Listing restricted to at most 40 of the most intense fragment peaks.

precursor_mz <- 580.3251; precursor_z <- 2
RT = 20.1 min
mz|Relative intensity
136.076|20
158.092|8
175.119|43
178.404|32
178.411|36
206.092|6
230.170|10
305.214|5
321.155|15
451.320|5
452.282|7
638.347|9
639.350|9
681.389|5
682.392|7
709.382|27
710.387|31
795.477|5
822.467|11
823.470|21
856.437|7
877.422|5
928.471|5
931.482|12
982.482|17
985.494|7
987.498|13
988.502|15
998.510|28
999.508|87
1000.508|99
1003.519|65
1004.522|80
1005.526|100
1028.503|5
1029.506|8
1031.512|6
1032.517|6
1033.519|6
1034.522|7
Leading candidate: [+304.2071]-FEGAIYR
Est. probability: 99%
Modifications: a TMTpro tag on the N-terminus
Calculated mass: 1158.6358 Da
Precursor error: -0.1 ppm
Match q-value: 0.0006
Protein's organism: Homo sapiens
Explained peaks: {"136.076": "Imm-Y", "158.092": "y1-NH3", "175.119": "y1", "305.214": "intact tag", "321.155": "y2-NH3", "452.282": "b1", "638.347": "b3", "681.389": "a4", "709.382": "b4", "822.467": "b5"}

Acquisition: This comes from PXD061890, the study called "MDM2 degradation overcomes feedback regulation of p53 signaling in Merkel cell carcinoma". Taxonomy: Homo sapiens. The digestion used trypsin. For these measurements the instrument was Orbitrap Fusion Lumos and fragmentation was done by HCD.